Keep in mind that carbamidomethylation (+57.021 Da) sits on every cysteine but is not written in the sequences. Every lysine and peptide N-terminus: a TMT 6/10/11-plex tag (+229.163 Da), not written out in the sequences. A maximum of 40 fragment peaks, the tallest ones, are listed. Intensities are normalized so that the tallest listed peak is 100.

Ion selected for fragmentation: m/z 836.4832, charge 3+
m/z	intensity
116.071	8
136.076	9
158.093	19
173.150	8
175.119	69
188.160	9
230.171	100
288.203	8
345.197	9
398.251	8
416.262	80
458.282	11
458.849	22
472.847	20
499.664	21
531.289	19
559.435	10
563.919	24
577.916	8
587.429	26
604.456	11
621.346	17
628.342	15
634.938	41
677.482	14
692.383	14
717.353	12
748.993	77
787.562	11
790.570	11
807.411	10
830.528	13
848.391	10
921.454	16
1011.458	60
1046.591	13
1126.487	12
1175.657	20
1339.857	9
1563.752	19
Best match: KKPLNIDYMGEDQLR
Confidence: 99%
Intensity explained: 71%; Bonds covered: 12 of 14; Measured neutral mass: 2506.428 Da; Residues whose order the peaks leave open: P3-L4, G10-E11
Peaks accounted for: 230.17 is cleaved tag, 416.26 is y3, 748.99 is b7(2+), 175.12 is y1, 1011.46 is y8, 634.94 is b5(2+), 587.43 is b1, 472.85 is b2(2+), 158.09 is y1-NH3, 1563.75 is y13, 531.29 is y4, 1046.59 is b12(2+), 830.53 is b8(2+), 717.35 is y6, 1126.49 is y9, 848.39 is y7, 559.44 is a1, 136.08 is immonium Y, 577.92 is b4(2+), 398.25 is y3-H2O, 288.20 is y2

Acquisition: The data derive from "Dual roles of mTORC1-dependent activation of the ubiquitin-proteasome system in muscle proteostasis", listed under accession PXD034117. The sample was taken from Mus musculus. Experimental condition: material: skeletal muscle. The protein sample was treated with trypsin for digestion. The instrument used was Q Exactive HF.